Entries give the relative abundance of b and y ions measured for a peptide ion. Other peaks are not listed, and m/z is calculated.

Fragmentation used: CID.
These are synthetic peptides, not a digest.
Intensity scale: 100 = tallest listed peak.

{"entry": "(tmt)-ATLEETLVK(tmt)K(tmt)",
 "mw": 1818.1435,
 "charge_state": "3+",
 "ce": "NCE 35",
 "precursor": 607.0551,
 "ions": [[301.207,4,"b1"],[367.270,4,"y2^2+"],[376.276,9,"y1"],[402.255,4,"b2"],[416.805,7,"y3^2+"],[473.347,6,"y4^2+"],[515.339,4,"b3"],[523.871,24,"y5^2+"],[588.392,10,"y6^2+"],[644.382,11,"b4"],[652.913,9,"y7^2+"],[709.455,9,"y8^2+"],[722.445,15,"b9^2+"],[733.534,8,"y2"],[759.979,19,"y9^2+"],[773.424,10,"b5"],[832.602,100,"y3"],[874.472,5,"b6"],[945.686,1,"y4"],[987.556,3,"b7"],[1086.624,3,"b8"]]}

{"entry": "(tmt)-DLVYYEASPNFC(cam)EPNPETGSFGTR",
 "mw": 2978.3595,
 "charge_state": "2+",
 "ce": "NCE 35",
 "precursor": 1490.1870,
 "ions": [[458.281,14,"b2"],[480.257,1,"y4"],[557.350,37,"b3"],[567.289,1,"y5"],[624.310,6,"y6"],[720.413,41,"b4"],[725.358,14,"y7"],[726.315,3,"y13^2+"],[854.400,2,"y8"],[856.870,2,"y15^2+"],[883.476,32,"b5"],[905.397,1,"y16^2+"],[951.453,30,"y9"],[984.431,6,"y18^2+"],[1012.519,63,"b6"],[1048.953,3,"y19^2+"],[1065.496,5,"y10"],[1083.556,59,"b7"],[1162.549,89,"y11"],[1170.588,66,"b8"],[1267.641,1,"b9"],[1291.591,12,"y12"],[1381.684,7,"b10"],[1451.622,16,"y13"],[1528.752,7,"b11"],[1598.690,13,"y14"],[1688.783,6,"b12"],[1712.733,6,"y15"],[1809.786,100,"y16"],[1817.825,24,"b13"],[1896.818,41,"y17"],[1914.878,1,"b14"],[1967.855,32,"y18"]]}

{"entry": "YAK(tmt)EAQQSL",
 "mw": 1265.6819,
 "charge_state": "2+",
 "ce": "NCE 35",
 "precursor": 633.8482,
 "ions": [[219.134,5,"y2"],[235.108,2,"b2"],[347.193,18,"y3"],[361.208,3,"b4^2+"],[396.726,3,"b5^2+"],[460.756,20,"b6^2+"],[475.251,10,"y4"],[516.798,34,"y7^2+"],[524.785,77,"b7^2+"],[546.288,12,"y5"],[552.317,4,"y8^2+"],[568.301,100,"b8^2+"],[592.366,40,"b3"],[675.331,10,"y6"],[721.408,30,"b4"],[792.445,59,"b5"],[920.504,85,"b6"],[1032.589,5,"y7"],[1048.562,7,"b7"]]}

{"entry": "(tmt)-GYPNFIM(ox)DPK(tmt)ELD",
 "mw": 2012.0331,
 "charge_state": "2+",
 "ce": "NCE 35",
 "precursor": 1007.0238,
 "ions": [[450.255,9,"b2"],[661.351,3,"b4"],[733.429,1,"y4"],[733.874,2,"y10^2+"],[782.400,2,"y11^2+"],[808.419,6,"b5"],[819.442,3,"b10^2+"],[830.482,100,"y5"],[863.932,1,"y12^2+"],[883.963,10,"b11^2+"],[921.503,9,"b6"],[940.505,9,"b12^2+"],[945.509,4,"y6"],[1068.539,2,"b7"],[1092.544,3,"y7"],[1183.566,46,"b8"],[1205.629,2,"y8"],[1352.697,1,"y9"],[1563.793,5,"y11"]]}

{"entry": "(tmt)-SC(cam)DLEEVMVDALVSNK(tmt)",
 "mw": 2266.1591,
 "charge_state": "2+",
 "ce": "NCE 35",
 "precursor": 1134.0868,
 "ions": [[376.276,28,"y1"],[477.233,12,"b2"],[490.319,10,"y2"],[577.351,46,"y3"],[592.260,67,"b3"],[603.342,4,"y9^2+"],[652.876,4,"y10^2+"],[676.419,28,"y4"],[705.344,18,"b4"],[717.397,10,"y11^2+"],[781.919,1,"y12^2+"],[789.503,19,"y5"],[834.386,42,"b5"],[838.461,3,"y13^2+"],[860.540,100,"y6"],[895.974,4,"y14^2+"],[963.429,70,"b6"],[975.567,48,"y7"],[1062.497,72,"b7"],[1074.636,54,"y8"],[1193.538,45,"b8"],[1205.676,48,"y9"],[1292.606,27,"b9"],[1304.745,28,"y10"],[1407.633,63,"b10"],[1433.787,19,"y11"],[1478.670,19,"b11"],[1562.830,9,"y12"],[1591.755,19,"b12"],[1675.914,21,"y13"],[1690.823,13,"b13"],[1777.855,3,"b14"],[1790.941,3,"y14"],[1891.898,4,"b15"],[1950.971,3,"y15"]]}

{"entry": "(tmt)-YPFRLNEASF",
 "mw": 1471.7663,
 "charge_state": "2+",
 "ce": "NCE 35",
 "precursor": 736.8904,
 "ions": [[253.118,4,"y2"],[393.234,37,"b1"],[453.774,2,"b5^2+"],[490.286,2,"b2"],[510.795,6,"b6^2+"],[567.241,7,"y5"],[575.316,51,"b7^2+"],[610.835,22,"b8^2+"],[637.355,10,"b3"],[654.351,33,"b9^2+"],[793.456,3,"b4"],[836.426,3,"y7"],[906.540,2,"b5"],[983.495,2,"y8"],[1020.583,2,"b6"],[1080.547,100,"y9"],[1149.625,4,"b7"],[1220.662,4,"b8"],[1307.695,1,"b9"]]}

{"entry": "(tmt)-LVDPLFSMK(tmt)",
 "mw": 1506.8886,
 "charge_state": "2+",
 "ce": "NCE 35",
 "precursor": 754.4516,
 "ions": [[343.254,9,"b1"],[376.276,5,"y1"],[442.323,9,"b2"],[507.316,3,"y2"],[557.350,100,"b3"],[594.348,8,"y3"],[741.417,5,"y4"],[767.486,2,"b5"],[854.501,1,"y5"],[914.555,3,"b6"],[951.553,96,"y6"],[1001.587,2,"b7"],[1066.580,11,"y7"],[1132.627,1,"b8"],[1165.649,9,"y8"]]}

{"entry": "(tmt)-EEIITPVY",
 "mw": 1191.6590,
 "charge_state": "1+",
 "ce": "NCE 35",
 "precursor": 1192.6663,
 "ions": [[359.213,7,"b1"],[488.255,51,"b2"],[601.339,58,"b3"],[714.424,65,"b4"],[815.471,100,"b5"],[912.524,2,"b6"],[1011.592,16,"b7"]]}